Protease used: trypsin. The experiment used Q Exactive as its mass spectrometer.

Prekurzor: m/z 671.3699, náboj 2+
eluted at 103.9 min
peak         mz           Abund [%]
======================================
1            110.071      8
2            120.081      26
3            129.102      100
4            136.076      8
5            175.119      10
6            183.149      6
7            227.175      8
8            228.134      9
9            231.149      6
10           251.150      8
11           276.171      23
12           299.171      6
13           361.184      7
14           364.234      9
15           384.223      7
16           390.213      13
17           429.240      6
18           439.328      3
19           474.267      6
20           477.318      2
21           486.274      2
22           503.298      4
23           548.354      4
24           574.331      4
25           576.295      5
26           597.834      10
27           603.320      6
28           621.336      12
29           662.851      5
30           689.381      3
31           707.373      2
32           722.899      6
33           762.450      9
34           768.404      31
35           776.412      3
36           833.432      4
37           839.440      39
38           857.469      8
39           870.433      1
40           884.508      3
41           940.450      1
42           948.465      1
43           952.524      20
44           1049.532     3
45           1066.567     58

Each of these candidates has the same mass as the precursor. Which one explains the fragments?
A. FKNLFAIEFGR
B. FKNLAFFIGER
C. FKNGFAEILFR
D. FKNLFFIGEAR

B. Matched fragment ions of the b and y series: 9 for A, 13 for B, 7 for C and 8 for D.

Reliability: 99%
Identified fragments: 120.08 is imm(F) | 175.12 is y1+ | 228.13 is internal NL | 276.17 is b2+ | 299.17 is internal NLA | 361.18 is y3+ | 390.21 is b3+ | 474.27 is y4+ | 486.27 is b4-NH3+ | 503.30 is b4+ | 574.33 is b5+ | 597.83 is y10++ | 603.32 is y5-H2O+ | 621.34 is y5+ | 662.85 is prec-NH3++ | 768.40 is y6+ | 839.44 is y7+ | 952.52 is y8+ | 1049.53 is y9-NH3+ | 1066.57 is y9+
Likely also present: LHLIAVDVSNDGSLENSVK (3+, m/z 670.69): 251.15 is b2+ | 364.23 is b3+ | 477.32 is b4+ | 548.35 is b5+ | 576.30 is y5+ | 689.38 is y6+ | 762.45 is b7+ | 776.41 is y7+ | 833.43 is y8+ | 948.47 is y9+